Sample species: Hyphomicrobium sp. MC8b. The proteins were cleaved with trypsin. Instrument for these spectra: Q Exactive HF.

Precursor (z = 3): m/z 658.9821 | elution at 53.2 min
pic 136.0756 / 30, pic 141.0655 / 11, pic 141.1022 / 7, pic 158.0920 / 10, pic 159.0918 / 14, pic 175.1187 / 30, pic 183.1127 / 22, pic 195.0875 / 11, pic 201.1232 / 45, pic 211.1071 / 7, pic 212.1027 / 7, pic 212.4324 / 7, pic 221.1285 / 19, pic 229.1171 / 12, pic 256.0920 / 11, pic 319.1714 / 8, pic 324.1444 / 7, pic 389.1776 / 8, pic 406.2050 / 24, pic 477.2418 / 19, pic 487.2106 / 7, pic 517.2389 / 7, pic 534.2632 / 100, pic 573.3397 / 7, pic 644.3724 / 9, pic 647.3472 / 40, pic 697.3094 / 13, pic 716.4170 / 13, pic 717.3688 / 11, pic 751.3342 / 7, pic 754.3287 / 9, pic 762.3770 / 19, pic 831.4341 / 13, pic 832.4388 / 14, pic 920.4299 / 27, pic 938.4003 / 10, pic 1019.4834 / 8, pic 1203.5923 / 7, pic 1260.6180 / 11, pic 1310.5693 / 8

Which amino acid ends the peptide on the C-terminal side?
The residue is arginine (R).

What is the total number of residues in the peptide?
19 amino acid residues.

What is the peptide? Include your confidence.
{"EVYWHGPSVGTDLGASGSR": "99%"}

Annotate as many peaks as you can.
136.0756 (immonium Y), 158.0920 (y1-NH3), 159.0918 (immonium W), 175.1187 (y1), 195.0875 (internal HG), 201.1232 (a2), 211.1071 (b2-H2O), 229.1171 (b2), 319.1714 (y3), 324.1444 (internal WH), 389.1776 (y4-NH3), 406.2050 (y4), 477.2418 (y5), 487.2106 (internal YWH), 517.2389 (y6-NH3), 534.2632 (y6), 647.3472 (y7), 697.3094 (b5-H2O), 754.3287 (b6-H2O), 762.3770 (y8), 1203.5923 (y13), 1260.6180 (y14), 1310.5693 (b12-H2O)